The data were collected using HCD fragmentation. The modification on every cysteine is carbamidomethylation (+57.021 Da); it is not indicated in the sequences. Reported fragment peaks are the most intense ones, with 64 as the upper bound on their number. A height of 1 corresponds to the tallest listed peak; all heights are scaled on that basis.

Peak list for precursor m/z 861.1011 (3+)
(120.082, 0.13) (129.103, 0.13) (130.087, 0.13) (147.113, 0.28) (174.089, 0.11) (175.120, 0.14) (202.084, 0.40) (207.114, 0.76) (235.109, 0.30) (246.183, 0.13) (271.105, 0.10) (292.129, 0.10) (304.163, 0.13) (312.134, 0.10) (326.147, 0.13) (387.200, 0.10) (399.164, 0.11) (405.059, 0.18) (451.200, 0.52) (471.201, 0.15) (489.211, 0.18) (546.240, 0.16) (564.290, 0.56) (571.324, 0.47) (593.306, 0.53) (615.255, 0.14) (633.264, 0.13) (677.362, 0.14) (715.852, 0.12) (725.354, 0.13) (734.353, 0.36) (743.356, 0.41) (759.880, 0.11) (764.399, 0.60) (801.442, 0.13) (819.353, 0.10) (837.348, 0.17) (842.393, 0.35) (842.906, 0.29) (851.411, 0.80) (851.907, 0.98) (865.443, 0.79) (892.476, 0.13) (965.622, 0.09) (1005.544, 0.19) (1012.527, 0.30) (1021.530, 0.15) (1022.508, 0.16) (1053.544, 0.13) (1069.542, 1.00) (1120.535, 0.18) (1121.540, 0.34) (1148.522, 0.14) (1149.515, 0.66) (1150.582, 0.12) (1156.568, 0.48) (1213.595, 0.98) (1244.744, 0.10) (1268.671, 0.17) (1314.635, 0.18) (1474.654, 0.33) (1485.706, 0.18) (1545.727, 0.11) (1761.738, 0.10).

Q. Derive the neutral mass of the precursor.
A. 2580.281 Da. Working: subtract the proton mass 1.00728 from the m/z, then multiply by 3.

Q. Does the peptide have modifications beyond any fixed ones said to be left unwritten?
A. Yes. What should be reported: oxidation on M22.

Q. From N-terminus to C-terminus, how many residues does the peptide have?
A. Residue count: 24.

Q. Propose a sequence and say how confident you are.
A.
1) QGFLIFRSFGGGTGSGFTSLLM[Oxidation]ER - 0.90

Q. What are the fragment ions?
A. y1+ (175.120) | y2+ (304.163) | y3+ (451.200) | y4+ (564.290) | y5+ (677.362) | y6+ (764.399) | y7+ (865.443) | y8+ (1012.527) | y9+ (1069.542) | y10+ (1156.568) | y11+ (1213.595) | y12+ (1314.635) | y15+ (1485.706) | y15++ (743.356) | y3-CH4SO+ (387.200) | y9-CH4SO+ (1005.544) | y15-H2O++ (734.353) | y17-H2O++ (851.411) | y17-NH3++ (851.907) | int. GSG (202.084) | int. SF-CO (207.114) | int. SF (235.109) | int. SFG (292.129) | imm(F) (120.082)